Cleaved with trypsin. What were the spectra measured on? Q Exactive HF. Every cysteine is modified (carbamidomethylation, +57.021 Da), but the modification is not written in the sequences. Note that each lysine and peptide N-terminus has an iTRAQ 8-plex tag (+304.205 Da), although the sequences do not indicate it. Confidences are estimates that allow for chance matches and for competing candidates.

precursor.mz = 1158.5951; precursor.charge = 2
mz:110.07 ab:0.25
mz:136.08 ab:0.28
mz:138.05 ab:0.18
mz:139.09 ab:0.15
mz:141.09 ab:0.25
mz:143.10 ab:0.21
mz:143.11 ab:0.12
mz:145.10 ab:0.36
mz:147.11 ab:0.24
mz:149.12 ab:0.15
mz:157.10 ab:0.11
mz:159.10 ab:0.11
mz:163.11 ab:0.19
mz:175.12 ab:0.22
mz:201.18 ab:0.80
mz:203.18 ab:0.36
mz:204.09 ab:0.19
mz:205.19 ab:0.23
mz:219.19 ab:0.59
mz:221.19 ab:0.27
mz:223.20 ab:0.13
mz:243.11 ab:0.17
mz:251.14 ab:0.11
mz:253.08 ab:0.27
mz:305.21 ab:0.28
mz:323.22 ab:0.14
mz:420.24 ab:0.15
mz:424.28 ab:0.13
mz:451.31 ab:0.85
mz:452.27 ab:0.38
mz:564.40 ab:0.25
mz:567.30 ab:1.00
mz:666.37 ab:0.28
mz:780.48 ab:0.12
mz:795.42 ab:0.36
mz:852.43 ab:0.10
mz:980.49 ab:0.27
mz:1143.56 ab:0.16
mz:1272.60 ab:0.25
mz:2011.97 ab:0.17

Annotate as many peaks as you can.
Y immonium = 136.08 | cleaved tag = 305.21 | a1+ = 424.28 | y1+ = 451.31 | y2+ = 564.40 | b2+ = 567.30 | b3+ = 666.37 | y4+ = 780.48 | b4+ = 795.42 | b5+ = 852.43 | b6+ = 980.49 | b7+ = 1143.56 | b8+ = 1272.60

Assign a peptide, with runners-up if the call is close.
{"FDVEGQYEYTSEIK": 0.99}